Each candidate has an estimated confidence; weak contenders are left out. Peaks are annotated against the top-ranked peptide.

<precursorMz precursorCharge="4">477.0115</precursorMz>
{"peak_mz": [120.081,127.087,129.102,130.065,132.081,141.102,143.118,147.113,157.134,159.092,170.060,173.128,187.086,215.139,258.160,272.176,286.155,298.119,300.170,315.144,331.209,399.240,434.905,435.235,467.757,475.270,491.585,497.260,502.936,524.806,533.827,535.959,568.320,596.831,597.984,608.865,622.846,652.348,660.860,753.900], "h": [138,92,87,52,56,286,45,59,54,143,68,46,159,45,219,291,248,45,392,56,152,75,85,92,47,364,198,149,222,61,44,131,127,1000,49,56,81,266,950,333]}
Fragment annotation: Imm-W at 159.092, internal WV-CO at 258.160, a2 at 272.176, internal WV at 286.155, b2 at 300.170, internal WQ at 315.144, y3 at 331.209, b3 at 399.240, y8²⁺ at 475.270, y13³⁺ at 502.936, y9²⁺ at 524.806, y14³⁺ at 535.959, y10²⁺ at 568.320, y11²⁺ at 596.831, y15³⁺ at 597.984, y12-NH3²⁺ at 652.348, y12²⁺ at 660.860, y13²⁺ at 753.900
Call: LWVWQGSVPRLHDVGR 99%
Molecular formula: C88H133N27O21
Calculated monoisotopic mass: 1904.0169 Da
Error: -0.0 ppm
Share of listed intensity explained: 72%
Precursor neutral mass: 1904.017 Da
Residues whose order the peaks leave open: P9-D13, V14-R16

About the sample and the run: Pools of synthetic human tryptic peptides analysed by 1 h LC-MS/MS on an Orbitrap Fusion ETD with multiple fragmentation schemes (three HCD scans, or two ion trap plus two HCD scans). The sample: run type: standard. These are HCD spectra. The sample consists of synthetic peptides.